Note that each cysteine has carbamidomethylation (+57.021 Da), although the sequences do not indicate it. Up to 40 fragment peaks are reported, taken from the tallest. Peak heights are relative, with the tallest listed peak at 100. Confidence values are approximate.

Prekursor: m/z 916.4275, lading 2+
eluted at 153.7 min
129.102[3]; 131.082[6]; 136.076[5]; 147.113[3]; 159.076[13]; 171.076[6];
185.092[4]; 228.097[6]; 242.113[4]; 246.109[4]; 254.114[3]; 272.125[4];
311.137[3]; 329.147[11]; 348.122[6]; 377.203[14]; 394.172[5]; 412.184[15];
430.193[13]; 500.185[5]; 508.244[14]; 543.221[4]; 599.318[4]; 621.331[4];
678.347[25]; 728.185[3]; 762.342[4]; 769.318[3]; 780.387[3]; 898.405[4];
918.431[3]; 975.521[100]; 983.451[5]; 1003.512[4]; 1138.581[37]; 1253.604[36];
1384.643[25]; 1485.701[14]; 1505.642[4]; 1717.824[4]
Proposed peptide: SASTTMDYPSLGLMTEK (0.99)
Monoisotopic mass: 1830.8380 Da; Intensity explained: 80%; Bonds covered: 12 of 16; Source protein: Integrin beta-3 (ITGB3, P05106); Order not fixed by the main ion series: S1-A2, P9-L11, T15-E16
Ions assigned: 147.113 = y1, 377.203 = y3, 508.244 = y4, 621.331 = y5, 678.347 = y6, 975.521 = y9, 1138.581 = y10, 1253.604 = y11, 1384.643 = y12, 1485.701 = y13, 159.076 = b2, 246.109 = b3, 129.102 = y1-H2O, 228.097 = b3-H2O, 329.147 = b4-H2O, 430.193 = b5-H2O, 131.082 = a2, 185.092 = int. PS, 348.122 = int. TMD, 599.318 = int. PSLGLM, 136.076 = imm(Y)

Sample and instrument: The sample material stems from Homo sapiens. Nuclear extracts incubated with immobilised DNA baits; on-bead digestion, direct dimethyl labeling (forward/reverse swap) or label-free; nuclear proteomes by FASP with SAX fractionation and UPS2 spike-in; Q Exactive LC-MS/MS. Conditions of this sample: material: peripheral blood mononuclear cell nuclear extract; treatment: none (nuclear proteome); extract: nuclear extract, FASP digest; method: label-free, SAX fractionation; fraction: SAX pH 5. Fragmented using HCD.